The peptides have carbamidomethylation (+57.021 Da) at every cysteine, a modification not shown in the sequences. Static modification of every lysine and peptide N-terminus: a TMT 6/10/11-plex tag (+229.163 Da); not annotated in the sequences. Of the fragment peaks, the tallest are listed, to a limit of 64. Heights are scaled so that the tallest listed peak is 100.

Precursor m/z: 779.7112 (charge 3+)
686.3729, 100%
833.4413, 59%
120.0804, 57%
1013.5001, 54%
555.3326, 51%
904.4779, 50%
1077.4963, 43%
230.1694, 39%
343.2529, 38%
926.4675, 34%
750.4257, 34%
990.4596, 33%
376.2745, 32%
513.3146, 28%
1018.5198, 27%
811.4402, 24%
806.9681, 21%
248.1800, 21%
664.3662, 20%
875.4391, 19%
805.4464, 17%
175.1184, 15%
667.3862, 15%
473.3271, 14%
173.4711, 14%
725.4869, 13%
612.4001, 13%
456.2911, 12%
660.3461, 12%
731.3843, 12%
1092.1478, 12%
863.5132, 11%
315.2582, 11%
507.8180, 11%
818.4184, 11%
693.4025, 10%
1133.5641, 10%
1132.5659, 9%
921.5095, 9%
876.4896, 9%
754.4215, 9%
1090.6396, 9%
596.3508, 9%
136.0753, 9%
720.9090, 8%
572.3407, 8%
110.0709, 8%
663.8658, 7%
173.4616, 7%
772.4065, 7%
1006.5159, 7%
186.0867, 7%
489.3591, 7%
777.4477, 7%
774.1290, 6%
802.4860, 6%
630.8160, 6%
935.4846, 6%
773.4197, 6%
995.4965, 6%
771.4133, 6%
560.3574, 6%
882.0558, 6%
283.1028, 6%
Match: LPDMFANNQSN[Deamidated]GSAM[Oxidation]GPALR (0.99)
Modifications: deamidation on N11 and oxidation on M15 | Elemental formula: C95[13C]4H158N27[15N]O33S2 | Calculated mass: 2336.1092 Da | Precursor mass error: +1.1 ppm | Explained intensity: 67% | Bond coverage: 16 of 19 | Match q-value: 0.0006 | Protein match: Protein transport protein SEC24 (CTHT_0048450, G0SB06) | Organism: Chaetomium thermophilum
Explained peaks: imm F at 120.0804, y1 at 175.1184, int(AN) at 186.0867, whole tag at 230.1694, a1 at 315.2582, b1 at 343.2529, y4 at 456.2911, y5 at 513.3146, b3 at 555.3326, y6-CH4SO at 596.3508, y6 at 660.3461, y7-CH4SO at 667.3862, b4 at 686.3729, y7 at 731.3843, y8-CH4SO at 754.4215, a5 at 805.4464, y9-CH4SO at 811.4402, y8 at 818.4184, b5 at 833.4413, y9 at 875.4391, b6 at 904.4779, y10-CH4SO at 926.4675, y10 at 990.4596, y11-CH4SO at 1013.5001, b7 at 1018.5198, y11 at 1077.4963, b8 at 1132.5659, b8 isotope at 1133.5641

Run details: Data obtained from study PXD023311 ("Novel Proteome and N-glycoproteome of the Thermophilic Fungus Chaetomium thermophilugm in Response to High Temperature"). The sample was taken from Thermochaetoides thermophila. The sample: strain: CGMCC 3.17990; material: mycelium; medium: CCM medium; time: 3 days growth; temperature: 30, 50 and 55 °C mixed in one TMT set; fraction: 7. Proteolysis was carried out with trypsin. Which instrument and fragmentation? Q Exactive Plus and HCD.